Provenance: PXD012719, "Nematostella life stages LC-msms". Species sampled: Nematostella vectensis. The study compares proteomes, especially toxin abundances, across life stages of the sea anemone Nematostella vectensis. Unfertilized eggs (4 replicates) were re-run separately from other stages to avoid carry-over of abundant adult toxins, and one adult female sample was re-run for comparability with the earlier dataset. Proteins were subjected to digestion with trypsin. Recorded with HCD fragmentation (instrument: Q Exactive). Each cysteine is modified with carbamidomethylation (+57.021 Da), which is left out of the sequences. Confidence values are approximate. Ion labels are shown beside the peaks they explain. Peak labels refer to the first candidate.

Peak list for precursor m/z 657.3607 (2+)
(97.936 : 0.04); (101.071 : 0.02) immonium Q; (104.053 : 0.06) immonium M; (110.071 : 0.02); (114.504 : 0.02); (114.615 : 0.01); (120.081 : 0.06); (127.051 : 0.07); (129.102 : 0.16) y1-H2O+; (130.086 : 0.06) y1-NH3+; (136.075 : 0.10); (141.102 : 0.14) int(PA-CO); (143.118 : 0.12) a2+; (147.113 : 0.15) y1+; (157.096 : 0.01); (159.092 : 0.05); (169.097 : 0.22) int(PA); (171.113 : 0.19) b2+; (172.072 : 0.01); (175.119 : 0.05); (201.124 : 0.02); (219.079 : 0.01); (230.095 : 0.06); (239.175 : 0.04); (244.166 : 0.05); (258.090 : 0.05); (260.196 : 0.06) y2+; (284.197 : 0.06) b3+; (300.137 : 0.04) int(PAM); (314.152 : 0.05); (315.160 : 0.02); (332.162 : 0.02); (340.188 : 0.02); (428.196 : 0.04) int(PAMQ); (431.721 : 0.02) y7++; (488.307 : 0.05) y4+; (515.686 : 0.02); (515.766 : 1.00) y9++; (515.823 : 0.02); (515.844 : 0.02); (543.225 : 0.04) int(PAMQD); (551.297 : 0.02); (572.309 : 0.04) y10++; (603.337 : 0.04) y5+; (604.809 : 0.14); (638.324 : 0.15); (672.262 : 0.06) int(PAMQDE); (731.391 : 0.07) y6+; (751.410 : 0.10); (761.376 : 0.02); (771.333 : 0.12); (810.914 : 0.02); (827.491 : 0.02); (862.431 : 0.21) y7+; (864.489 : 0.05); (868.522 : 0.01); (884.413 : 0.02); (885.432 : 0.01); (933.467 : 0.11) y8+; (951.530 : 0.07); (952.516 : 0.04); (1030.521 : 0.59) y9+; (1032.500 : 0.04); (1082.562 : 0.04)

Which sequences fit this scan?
{"GLIPAMQDEVIK": 0.99}

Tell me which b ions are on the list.
b2 and b3.

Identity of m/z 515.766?
The ion y9++ gives the peak at m/z 515.766; it corresponds to the last 9 residues (PAMQDEVIK), charge 2+.

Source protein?
EF-hand domain-containing protein (NEMVEDRAFT_v1g247152, A7SSK5), residues 144 to 155.

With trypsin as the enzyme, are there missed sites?
The peptide contains none.